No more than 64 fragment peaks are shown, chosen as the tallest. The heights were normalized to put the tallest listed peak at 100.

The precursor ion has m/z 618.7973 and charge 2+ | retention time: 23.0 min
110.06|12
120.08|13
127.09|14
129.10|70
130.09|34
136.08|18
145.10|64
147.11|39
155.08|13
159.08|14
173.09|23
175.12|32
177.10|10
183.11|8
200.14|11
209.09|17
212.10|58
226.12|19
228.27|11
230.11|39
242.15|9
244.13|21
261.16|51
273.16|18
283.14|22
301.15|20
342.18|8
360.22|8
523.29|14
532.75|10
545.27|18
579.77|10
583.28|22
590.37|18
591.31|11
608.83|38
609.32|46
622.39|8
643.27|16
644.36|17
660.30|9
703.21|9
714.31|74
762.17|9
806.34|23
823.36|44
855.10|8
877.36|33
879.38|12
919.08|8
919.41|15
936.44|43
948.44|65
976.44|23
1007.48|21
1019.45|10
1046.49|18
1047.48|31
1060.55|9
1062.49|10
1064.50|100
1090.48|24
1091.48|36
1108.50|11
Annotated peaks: 1064.50 y9, 714.31 b7, 129.10 y1-H2O, 948.44 a9, 145.10 a2, 212.10 b3-H2O, 261.16 y2, 823.36 y6, 936.44 y7, 147.11 y1, 230.11 b3, 130.09 y1-NH3, 877.36 b8, 1047.48 y9-NH3, 1090.48 b10, 806.34 y6-NH3, 173.09 b2, 976.44 b9, 583.28 y10 2+, 283.14 b4-H2O, 1007.48 y8, 244.13 y2-NH3, 301.15 b4, 273.16 a4, 1046.49 y9-H2O, 136.08 immonium Y, 643.27 y5-NH3, 159.08 int(TG), 523.29 y4, 155.08 b2-H2O, 1062.49 a10, 532.75 y9 2+, 660.30 y5, 242.15 int(GAL), 360.22 y3
Possible sequences:
1) ATGALYDYVNK and a sodium ion in place of a proton (+21.982 Da), position not fixed by the fragments (high, 90%)

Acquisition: The peptides result from digestion with trypsin. The experiment used Q Exactive as its mass spectrometer.